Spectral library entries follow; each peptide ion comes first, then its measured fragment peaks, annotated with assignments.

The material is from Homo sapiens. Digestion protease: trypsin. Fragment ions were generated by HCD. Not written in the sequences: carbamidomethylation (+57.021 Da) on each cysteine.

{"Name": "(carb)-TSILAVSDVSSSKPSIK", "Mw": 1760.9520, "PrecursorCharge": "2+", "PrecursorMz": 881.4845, "masses": [122.087, 126.504, 129.102, 133.043, 133.617, 136.077, 147.113, 171.111, 171.149, 175.119, 188.928, 214.082, 216.098, 257.128, 299.170, 309.301, 317.180, 327.166, 334.758, 345.178, 355.312, 444.281, 456.230, 458.261, 529.226, 529.296, 578.300, 654.359, 693.296, 701.405, 701.894, 722.943, 723.442, 723.957, 809.456, 833.477, 843.054, 843.391, 848.401, 848.728, 849.054, 859.972, 883.927, 922.377, 932.537, 1047.570, 1102.156, 1134.599, 1155.553, 1226.617, 1233.676, 1303.722, 1304.708, 1417.793, 1645.665], "heights": [3, 3, 5, 4, 3, 4, 5, 4, 5, 5, 5, 13, 7, 5, 6, 5, 7, 37, 6, 58, 6, 39, 14, 95, 8, 68, 7, 27, 7, 22, 8, 8, 10, 7, 10, 29, 24, 24, 10, 11, 8, 6, 9, 12, 12, 14, 8, 100, 8, 13, 41, 9, 54, 33, 8], "assignment": ["", "", "y1-H2O", "", "", "", "y1", "AV internal", "", "", "", "b2-H2O", "", "", "", "", "a3", "b3-H2O", "", "b3", "", "y4", "", "b4", "", "b5", "", "", "", "", "", "", "", "", "y16++", "y8", "", "", "", "", "", "", "", "", "y9", "y10", "", "y11", "", "", "y12", "", "y13", "y14", ""]}
Confidence: very strong

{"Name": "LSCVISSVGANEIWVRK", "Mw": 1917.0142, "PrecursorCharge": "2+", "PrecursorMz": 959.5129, "masses": [133.043, 157.134, 170.117, 175.119, 184.133, 185.128, 191.118, 193.122, 201.087, 210.149, 232.111, 247.145, 248.070, 252.136, 256.129, 260.106, 262.895, 264.745, 270.145, 291.776, 301.130, 303.213, 341.217, 343.145, 347.138, 361.154, 369.213, 373.190, 402.286, 432.227, 438.233, 443.220, 460.220, 478.274, 520.273, 534.281, 549.317, 560.299, 562.314, 573.303, 575.809, 576.299, 584.317, 588.365, 624.337, 657.338, 673.360, 701.451, 728.364, 758.405, 779.960, 821.902, 829.775, 838.444, 859.451, 859.946, 867.073, 916.435, 917.453, 944.515, 948.504, 951.509, 952.486, 954.484, 988.417, 1015.573, 1037.493, 1055.564, 1072.589, 1101.524, 1109.563, 1132.526, 1134.534, 1144.572, 1144.856, 1167.624, 1168.079, 1171.659, 1186.586, 1204.570, 1217.638, 1218.613, 1258.695, 1273.621, 1316.576, 1328.720, 1345.727, 1458.805, 1557.860, 1558.862], "heights": [2, 3, 2, 2, 3, 6, 2, 1, 1, 2, 3, 2, 2, 1, 2, 2, 1, 1, 3, 1, 1, 6, 3, 11, 7, 12, 12, 2, 2, 3, 2, 1, 15, 2, 2, 2, 3, 15, 18, 3, 2, 3, 100, 9, 2, 2, 2, 2, 2, 3, 2, 2, 2, 2, 3, 3, 2, 3, 2, 10, 2, 2, 3, 2, 2, 7, 6, 3, 41, 2, 2, 8, 3, 4, 6, 8, 12, 14, 4, 3, 2, 2, 17, 3, 3, 8, 52, 23, 3, 7], "assignment": ["immonium C(cam)", "", "", "", "", "", "", "", "", "", "CV-CO internal", "", "SC internal", "", "", "CV internal", "", "", "", "", "", "y2", "", "b3-H2O", "SCV internal", "b3", "", "CVI internal", "y3", "a4", "", "", "b4", "", "", "", "", "", "", "b5", "", "", "", "y4", "", "", "y12++", "y5", "", "", "", "", "", "", "y15++", "y15++ isotope", "", "", "", "y7", "", "", "", "", "", "y8", "", "y9-NH3", "y9", "", "", "", "", "", "", "", "", "y10", "", "", "", "", "y11", "", "", "y12-NH3", "y12", "y13", "y14", ""]}
Confidence: very strong

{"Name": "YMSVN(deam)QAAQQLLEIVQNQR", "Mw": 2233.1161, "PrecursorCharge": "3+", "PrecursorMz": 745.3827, "masses": [185.165, 187.144, 197.128, 199.180, 200.103, 215.139, 216.097, 217.082, 219.113, 227.175, 233.165, 240.097, 242.149, 243.133, 244.092, 257.124, 267.116, 271.140, 295.111, 303.177, 311.135, 312.155, 315.130, 328.161, 329.183, 330.161, 356.216, 364.132, 375.235, 382.138, 399.197, 400.194, 417.221, 424.255, 425.244, 433.688, 442.269, 443.249, 446.271, 463.202, 466.266, 483.220, 497.720, 506.228, 512.280, 527.266, 528.253, 538.327, 542.323, 545.279, 547.327, 554.257, 556.344, 561.749, 596.239, 611.850, 612.340, 618.290, 627.318, 642.283, 644.347, 660.404, 674.832, 712.382, 724.289, 736.970, 747.432, 755.366, 757.431, 777.327, 795.330, 807.445, 825.455, 828.386, 831.493, 834.468, 848.348, 866.363, 868.470, 869.454, 886.473, 933.535, 934.537, 941.469, 982.531, 994.418, 999.557, 1046.621, 1047.623, 1105.461, 1112.639, 1122.486, 1175.664, 1176.685, 1217.568, 1235.568, 1240.698, 1261.711, 1262.702, 1477.702], "heights": [5, 4, 5, 32, 6, 9, 13, 4, 20, 21, 4, 5, 5, 14, 5, 9, 23, 5, 13, 9, 5, 4, 6, 4, 8, 7, 7, 6, 5, 7, 6, 7, 31, 5, 7, 8, 8, 10, 6, 6, 4, 4, 7, 5, 5, 5, 10, 4, 4, 67, 9, 5, 6, 18, 6, 4, 6, 19, 6, 4, 88, 6, 5, 4, 8, 7, 15, 4, 62, 6, 14, 4, 5, 6, 4, 45, 7, 8, 8, 9, 100, 53, 63, 6, 6, 9, 73, 15, 24, 8, 20, 32, 8, 4, 4, 16, 9, 6, 44, 4], "assignment": ["", "", "", "LL-CO internal", "QA internal", "LE-CO internal", "N(deam)Q-CO internal", "", "", "LL internal", "", "", "QL internal", "LE internal", "N(deam)Q internal", "QQ internal", "a2", "QAA internal", "b2", "y2", "", "", "N(deam)QA internal", "AQQ internal", "", "", "LLE internal", "b3-H2O", "", "b3", "QAAQ internal", "y3-NH3", "y3", "", "", "", "", "", "", "b4-H2O", "", "", "", "", "", "y4-H2O", "y4-NH3", "", "", "y4", "", "", "", "", "b5", "y10-H2O++", "y10-NH3++", "", "y5-NH3", "", "y5", "", "", "", "b6", "", "", "", "y6", "b7-H2O", "b7", "", "", "", "", "", "b8-H2O", "b8", "y7-H2O", "y7-NH3", "y7", "", "", "", "y8-NH3", "b9", "y8", "", "", "b10-NH3", "y9", "b10", "", "", "b11-H2O", "b11", "y10", "", "", "b13"]}
Confidence: strong
Competing matches: YMSVNQ(deam)AAQQLLEIVQNQR, very weak

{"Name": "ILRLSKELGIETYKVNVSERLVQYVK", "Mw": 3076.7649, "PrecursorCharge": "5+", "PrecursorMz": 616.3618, "masses": [119.050, 120.081, 129.103, 130.087, 136.076, 143.118, 147.113, 171.114, 173.129, 175.120, 183.114, 183.151, 186.124, 189.070, 197.129, 199.181, 201.124, 205.098, 213.088, 214.119, 215.140, 225.124, 227.176, 228.172, 229.119, 235.144, 237.123, 240.099, 243.135, 246.182, 249.124, 292.167, 300.157, 302.153, 312.157, 322.188, 367.236, 383.277, 405.211, 409.246, 411.765, 420.770, 463.315, 477.314, 485.320, 496.365, 520.239, 524.266, 525.270, 537.301, 548.366, 561.321, 565.383, 575.663, 583.395, 598.409, 600.422, 610.856, 613.159, 625.314, 626.312, 628.345, 633.322, 646.356, 659.372, 667.878, 668.142, 668.382, 708.403, 709.059, 709.395, 711.490, 713.393, 717.412, 727.438, 741.918, 746.411, 747.090, 747.425, 758.949, 772.388, 773.387, 781.461, 791.427, 798.453, 822.533, 823.505, 840.533, 860.515, 862.995, 897.541, 926.510, 932.483, 978.037, 1025.587, 1030.491, 1089.578, 1118.528, 1121.636, 1188.640], "heights": [4, 14, 100, 41, 89, 30, 42, 17, 8, 12, 4, 4, 7, 4, 9, 24, 21, 7, 7, 11, 17, 8, 6, 4, 10, 4, 11, 6, 10, 18, 3, 9, 9, 6, 4, 7, 9, 29, 6, 10, 22, 24, 12, 9, 15, 9, 8, 7, 10, 8, 10, 4, 7, 6, 31, 25, 29, 8, 4, 13, 15, 11, 10, 9, 4, 25, 6, 32, 4, 10, 28, 56, 6, 21, 7, 5, 6, 8, 22, 6, 9, 18, 13, 6, 4, 10, 9, 15, 6, 7, 7, 7, 6, 7, 8, 7, 8, 6, 7, 8], "assignment": ["", "", "y1-H2O", "y1-NH3", "immonium Y", "LG-CO internal", "y1", "LG internal", "LS-CO internal", "", "LS-H2O internal", "", "VN-CO internal", "", "", "a2", "LS internal", "", "", "VN internal", "EL-CO internal", "EL-H2O internal", "b2", "y2-H2O", "", "", "", "", "EL internal", "y2", "", "YK internal", "ELG internal", "", "", "", "", "b3", "", "y3", "b7-H2O++", "b7++", "", "b8++", "RLSK internal", "b4", "", "", "", "y4", "", "y9++", "b5-H2O", "y14+++", "b5", "", "", "y10++", "", "", "", "", "", "", "", "y11++", "", "y11++ isotope", "y12-H2O++", "y18+++", "", "b6", "", "y12++", "", "", "", "", "", "b13++", "", "", "y13++", "", "", "", "b7-NH3", "b7", "", "y14++", "", "", "", "y16++", "", "", "", "", "y9", ""]}
Confidence: very strong